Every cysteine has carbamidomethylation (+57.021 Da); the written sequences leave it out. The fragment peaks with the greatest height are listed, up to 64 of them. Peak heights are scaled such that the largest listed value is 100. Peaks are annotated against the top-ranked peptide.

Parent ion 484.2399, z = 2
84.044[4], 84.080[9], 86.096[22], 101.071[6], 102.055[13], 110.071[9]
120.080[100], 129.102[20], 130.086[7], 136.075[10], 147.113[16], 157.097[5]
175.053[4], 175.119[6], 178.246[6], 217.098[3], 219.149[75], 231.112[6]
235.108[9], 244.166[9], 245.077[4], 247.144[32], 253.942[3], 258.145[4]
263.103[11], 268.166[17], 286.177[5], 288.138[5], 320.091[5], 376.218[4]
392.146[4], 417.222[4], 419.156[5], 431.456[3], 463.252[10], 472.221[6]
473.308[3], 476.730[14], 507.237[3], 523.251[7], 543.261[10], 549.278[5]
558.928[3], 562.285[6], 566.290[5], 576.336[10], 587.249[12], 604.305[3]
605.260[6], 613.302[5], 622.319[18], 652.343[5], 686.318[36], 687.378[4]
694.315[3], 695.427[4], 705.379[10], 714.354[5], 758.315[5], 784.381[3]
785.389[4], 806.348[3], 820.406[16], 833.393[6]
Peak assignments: 147.113 = y1 +K; 376.218 = y3 +TQ; 463.252 = y4 +S; 576.336 = y5 +L; 705.379 = y6 +E; 820.406 = y7 +D; 263.103 = b2 +FD; 392.146 = b3 +E; 129.102 = y1-H2O; 130.086 = y1-NH3; 258.145 = y2-NH3; 235.108 = a2; 84.044 = imm E-H2O; 84.080 = imm K-NH3; 86.096 = imm L/I; 101.071 = imm Q; 102.055 = imm E; 120.080 = imm F
Peptide: FDELSTQK
Conf.: 0.99
Molecular formula: C42H66N10O16
Calculated mass: 966.4658 Da
Mass error: -0.6 ppm
Matched intensity: 41%
Bonds covered: 6 of 7
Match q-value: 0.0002
Protein match: ATP synthase subunit beta (atpD, A0A0H5B424)
Location: 126-133
Order not shown by the fragments: T6-Q7

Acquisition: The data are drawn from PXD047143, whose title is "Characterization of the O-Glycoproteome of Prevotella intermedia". Taxonomy: Prevotella intermedia ATCC 25611 = DSM 20706. Conditions of this sample: strain: ATCC 25611. The protein sample was treated with trypsin for digestion. The data come from Orbitrap Fusion Lumos.